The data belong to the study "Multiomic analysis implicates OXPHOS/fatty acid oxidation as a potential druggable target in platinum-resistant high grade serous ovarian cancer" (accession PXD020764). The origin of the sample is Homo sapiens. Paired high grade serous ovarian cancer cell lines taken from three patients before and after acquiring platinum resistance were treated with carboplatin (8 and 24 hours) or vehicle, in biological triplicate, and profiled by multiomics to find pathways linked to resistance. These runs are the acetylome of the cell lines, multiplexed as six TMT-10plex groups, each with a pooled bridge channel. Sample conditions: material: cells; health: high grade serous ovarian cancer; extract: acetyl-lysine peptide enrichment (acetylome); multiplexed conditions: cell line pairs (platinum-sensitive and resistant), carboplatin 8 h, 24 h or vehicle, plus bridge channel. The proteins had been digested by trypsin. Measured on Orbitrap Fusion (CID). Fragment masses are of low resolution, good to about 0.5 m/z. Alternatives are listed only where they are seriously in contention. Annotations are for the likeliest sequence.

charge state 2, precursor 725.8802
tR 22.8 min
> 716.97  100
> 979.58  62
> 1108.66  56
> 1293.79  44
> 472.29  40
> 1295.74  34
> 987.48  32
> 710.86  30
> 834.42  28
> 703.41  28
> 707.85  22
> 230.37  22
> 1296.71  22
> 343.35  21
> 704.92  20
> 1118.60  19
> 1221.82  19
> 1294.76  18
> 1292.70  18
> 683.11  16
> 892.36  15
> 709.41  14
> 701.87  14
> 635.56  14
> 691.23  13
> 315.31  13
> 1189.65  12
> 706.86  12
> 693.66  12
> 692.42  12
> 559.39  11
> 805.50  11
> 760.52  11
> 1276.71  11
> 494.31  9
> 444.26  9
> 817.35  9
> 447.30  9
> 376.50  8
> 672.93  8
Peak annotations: 691.23 (y6); 805.50 (y7); 892.36 (y8); 979.58 (y9); 1108.66 (y10); 343.35 (b1); 472.29 (b2); 559.39 (b3); 760.52 (b5); 817.35 (b6); 987.48 (b7); 494.31 (b7++); 1118.60 (b8); 1189.65 (b9); 1276.71 (b10); 315.31 (a1); 444.26 (a2); 716.97 (prec-H2O++)
Putative IDs:
1. [TMT6plex]-LESSNGK[Acetyl]MASR | 0.99
Mods: a TMT 6/10/11-plex tag on the N-terminus and acetylation on K7; Chemical formula: C56[13C]4H104N17[15N]O21S; Calculated mass: 1449.7449 Da; Cleavages seen: 10 of 10; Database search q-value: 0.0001; Protein match: Putative RNA-binding protein Luc7-like 1 (LUC7L, Q9NQ29); Taxon: Homo sapiens; Observed mass: 1449.746 Da; Order taken from the database: none